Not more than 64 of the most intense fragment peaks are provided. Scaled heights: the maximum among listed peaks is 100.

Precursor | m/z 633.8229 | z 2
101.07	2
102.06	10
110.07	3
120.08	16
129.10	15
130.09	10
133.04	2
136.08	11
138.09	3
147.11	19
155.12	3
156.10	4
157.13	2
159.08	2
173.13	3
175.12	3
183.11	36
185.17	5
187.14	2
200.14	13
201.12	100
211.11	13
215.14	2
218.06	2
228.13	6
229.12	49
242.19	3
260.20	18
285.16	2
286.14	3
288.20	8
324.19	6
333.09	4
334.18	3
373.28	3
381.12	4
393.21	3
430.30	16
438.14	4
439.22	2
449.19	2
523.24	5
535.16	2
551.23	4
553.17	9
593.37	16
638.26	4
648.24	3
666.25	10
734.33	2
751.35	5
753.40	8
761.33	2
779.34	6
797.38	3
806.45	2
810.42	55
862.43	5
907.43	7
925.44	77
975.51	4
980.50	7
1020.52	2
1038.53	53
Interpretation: EVLDGC[+57.0215]YGILK [99%]
PTMs: carbamidomethylation on C6
Observed mass: 1265.631 Da
Stretches of unproven order: E1-V2
Matched peaks:
  147.11 y1
  260.20 y2
  373.28 y3
  430.30 y4
  593.37 y5
  753.40 y6
  810.42 y7
  925.44 y8
  1038.53 y9
  229.12 b2
  129.10 y1-18
  130.09 y1-17
  242.19 y2-18
  907.43 y8-18
  1020.52 y9-18
  211.11 b2-18
  324.19 b3-18
  439.22 b4-18
  102.06 a1
  201.12 a2
  218.06 int(GC[+57.0215])
  286.14 int(LDG)
  333.09 int(DGC[+57.0215])
  334.18 int(YGI)
  381.12 int(GC[+57.0215]Y)
  438.14 int(GC[+57.0215]YG)
  133.04 immonium C(cam)
  136.08 immonium Y

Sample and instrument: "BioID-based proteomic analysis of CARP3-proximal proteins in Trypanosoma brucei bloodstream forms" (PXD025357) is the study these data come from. Species sampled: Trypanosoma brucei. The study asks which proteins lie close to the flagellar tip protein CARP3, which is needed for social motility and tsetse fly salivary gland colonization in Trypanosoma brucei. Conditions of this sample: material: cells; time: bloodstream form. Enzyme used for proteolysis: trypsin. Source instrument: Q Exactive. Processing: isotope clusters collapsed and converted to charge 1; other peaks left as measured.